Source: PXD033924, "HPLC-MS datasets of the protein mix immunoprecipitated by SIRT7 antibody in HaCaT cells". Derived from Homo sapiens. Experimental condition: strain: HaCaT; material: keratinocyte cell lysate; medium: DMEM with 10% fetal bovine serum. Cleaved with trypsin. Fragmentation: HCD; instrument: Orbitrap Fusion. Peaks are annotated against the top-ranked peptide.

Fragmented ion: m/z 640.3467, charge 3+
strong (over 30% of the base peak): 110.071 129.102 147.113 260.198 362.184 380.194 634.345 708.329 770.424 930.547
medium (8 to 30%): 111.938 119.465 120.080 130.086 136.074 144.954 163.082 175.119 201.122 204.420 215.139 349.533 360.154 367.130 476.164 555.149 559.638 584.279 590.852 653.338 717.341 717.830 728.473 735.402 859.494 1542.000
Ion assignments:
imm H 110.071
imm F 120.080
y1-18 129.102
y1-17 130.086
y1 147.113
a2 215.139
y2 260.198
internal-PFD 360.154
b3-18 362.184
b3 380.194
y14^3 559.638
y10^2 590.852
parent-18^3 634.345
b12-18^2 708.329
b12^2 717.341
y6 728.473
y13^2 770.424
y8 930.547
Possible peptides:
#1 ELHPFDLHAMQNIILK [99%]
Mods: none | Theoretical neutral mass: 1918.0135 Da | Mass error: +2.5 ppm | Bond coverage: 8 of 15 | Measured neutral mass: 1918.018 Da | Order not shown by the fragments: E1-L2, P4-D6, L7-H8, A9-M10, Q11-N12